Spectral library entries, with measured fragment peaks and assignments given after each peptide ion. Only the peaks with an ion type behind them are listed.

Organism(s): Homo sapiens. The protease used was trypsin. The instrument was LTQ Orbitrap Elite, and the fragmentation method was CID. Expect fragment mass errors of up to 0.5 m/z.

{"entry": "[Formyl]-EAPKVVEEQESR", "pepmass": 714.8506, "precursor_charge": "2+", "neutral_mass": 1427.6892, "mz_values": [876.4, 601.0, 975.5, 877.5, 777.4, 636.5, 976.5, 553.4, 552.4, 648.3, 519.4, 1103.7, 535.4, 436.3, 262.1, 778.4, 554.4, 910.4, 1183.7, 759.4, 326.3, 454.3, 1184.7, 649.4, 1104.6, 525.4, 1167.7], "intensity_values": [1000, 776, 566, 387, 361, 333, 238, 208, 196, 164, 157, 150, 129, 118, 109, 93, 84, 82, 81, 54, 52, 49, 48, 46, 43, 43, 39], "ion": ["y7", "y10 2+", "y8", "y7 isotope", "y6", "y11 2+", "y8 isotope", "b5", "y9 2+", "y5", "y4", "y9", "b5-H2O", "b4-H2O", "y2", "y6 isotope", "b5 isotope", "b8", "y10-NH3", "y6-H2O", "b3", "b4", "y10-NH3 isotope", "y5 isotope", "y9 isotope", "a5", "b10"]}
Estimated confidence: 0.90